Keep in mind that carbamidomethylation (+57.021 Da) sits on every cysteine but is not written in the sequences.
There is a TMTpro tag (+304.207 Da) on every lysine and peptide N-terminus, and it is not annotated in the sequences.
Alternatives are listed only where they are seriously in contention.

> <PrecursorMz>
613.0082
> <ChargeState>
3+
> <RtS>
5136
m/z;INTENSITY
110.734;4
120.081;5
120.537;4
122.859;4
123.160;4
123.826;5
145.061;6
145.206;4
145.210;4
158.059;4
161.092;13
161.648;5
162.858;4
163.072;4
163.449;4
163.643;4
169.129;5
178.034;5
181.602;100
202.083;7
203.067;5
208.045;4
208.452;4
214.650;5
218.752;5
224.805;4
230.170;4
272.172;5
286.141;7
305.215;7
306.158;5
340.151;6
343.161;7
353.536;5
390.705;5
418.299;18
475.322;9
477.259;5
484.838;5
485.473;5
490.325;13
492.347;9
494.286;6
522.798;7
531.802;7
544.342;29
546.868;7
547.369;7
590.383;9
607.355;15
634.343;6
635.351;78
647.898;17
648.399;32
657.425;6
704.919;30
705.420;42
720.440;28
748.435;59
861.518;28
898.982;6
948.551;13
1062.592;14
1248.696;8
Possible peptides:
1. IGCLLSGGLDSSLVAA | 99%
Modifications: only the fixed ones
Theoretical neutral mass: 1835.9987 Da
Error: +2.2 ppm
Cleavages seen: 8 of 15
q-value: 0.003
Taxon: Mus musculus
Precursor neutral mass: 1836.003 Da
Order not fixed by the main ion series: L9-V14
Peak labels: 635.35 = b3 | 748.44 = b4 | 861.52 = b5 | 720.44 = a4 | 418.30 = b1 | 607.36 = a3 | 1062.59 = b8 | 161.09 = y2 | 948.55 = b6 | 475.32 = b2 | 286.14 = GLD internal | 343.16 = GGLD internal | 305.22 = tag ion | 202.08 = SGG internal

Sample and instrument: Organism of origin: Mus musculus. Sample details: multiplex: pooled TMTpro-16plex channels of mixed experimental conditions. Enzyme: trypsin. Fragment spectra were generated by HCD and measured on Orbitrap Eclipse.